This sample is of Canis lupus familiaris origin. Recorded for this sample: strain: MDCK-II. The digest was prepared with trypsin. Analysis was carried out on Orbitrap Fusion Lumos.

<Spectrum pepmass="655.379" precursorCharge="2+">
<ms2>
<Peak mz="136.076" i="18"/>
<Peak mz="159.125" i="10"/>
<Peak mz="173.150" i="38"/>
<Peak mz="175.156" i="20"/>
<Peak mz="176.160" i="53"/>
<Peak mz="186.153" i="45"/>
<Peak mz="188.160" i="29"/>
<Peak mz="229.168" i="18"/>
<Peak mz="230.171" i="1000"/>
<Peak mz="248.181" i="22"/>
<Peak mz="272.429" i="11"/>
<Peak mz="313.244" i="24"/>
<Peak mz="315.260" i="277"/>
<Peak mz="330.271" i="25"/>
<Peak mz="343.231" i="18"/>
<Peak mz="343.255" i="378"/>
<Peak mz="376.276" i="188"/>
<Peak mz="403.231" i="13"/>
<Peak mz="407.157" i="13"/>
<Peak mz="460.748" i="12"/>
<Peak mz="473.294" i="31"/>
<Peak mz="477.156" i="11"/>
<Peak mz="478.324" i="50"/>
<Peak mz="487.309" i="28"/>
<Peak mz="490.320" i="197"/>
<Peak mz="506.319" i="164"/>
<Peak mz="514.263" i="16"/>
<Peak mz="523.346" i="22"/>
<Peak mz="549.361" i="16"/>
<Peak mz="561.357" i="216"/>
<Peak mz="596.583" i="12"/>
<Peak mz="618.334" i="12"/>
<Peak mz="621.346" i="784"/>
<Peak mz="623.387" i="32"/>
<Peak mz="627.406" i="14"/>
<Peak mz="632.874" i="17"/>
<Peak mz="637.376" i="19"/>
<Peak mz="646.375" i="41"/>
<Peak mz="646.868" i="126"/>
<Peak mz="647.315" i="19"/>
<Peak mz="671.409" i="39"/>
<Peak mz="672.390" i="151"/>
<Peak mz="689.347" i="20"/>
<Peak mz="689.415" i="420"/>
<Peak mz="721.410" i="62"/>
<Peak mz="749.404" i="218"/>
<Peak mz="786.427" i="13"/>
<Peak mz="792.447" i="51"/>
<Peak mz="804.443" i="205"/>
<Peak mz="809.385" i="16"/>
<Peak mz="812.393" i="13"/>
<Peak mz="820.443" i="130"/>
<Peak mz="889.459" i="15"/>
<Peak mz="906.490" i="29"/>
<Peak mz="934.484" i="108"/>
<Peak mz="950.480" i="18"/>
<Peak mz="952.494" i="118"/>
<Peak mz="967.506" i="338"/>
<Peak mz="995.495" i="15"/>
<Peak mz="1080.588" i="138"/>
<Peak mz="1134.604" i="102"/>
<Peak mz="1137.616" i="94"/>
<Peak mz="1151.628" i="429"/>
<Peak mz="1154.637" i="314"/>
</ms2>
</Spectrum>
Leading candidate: [+229.1629]-LYDQANK[+229.1629] [confident]
Mods: a TMT 6/10/11-plex tag on the N-terminus and a TMT 6/10/11-plex tag on K7; Elemental formula: C53[13C]8H98N12[15N]2O17; Theoretical neutral mass: 1308.7443 Da; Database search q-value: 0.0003; Neutral mass: 1308.743 Da; Residues the ladder does not order: none
Fragment ions:
376.276,y1
490.320,y2
561.357,y3
689.415,y4
804.443,y5
967.506,y6
343.255,b1
506.319,b2
621.346,b3
749.404,b4
820.443,b5
934.484,b6
473.294,y2-NH3
671.409,y4-H2O
672.390,y4-NH3
786.427,y5-H2O
950.480,y6-NH3
315.260,a1
478.324,a2
721.410,a4
792.447,a5
906.490,a6
646.375,prec-H2O^2
646.868,prec-NH3^2
407.157,int(YDQ)
136.076,immonium Y
230.171,cleaved tag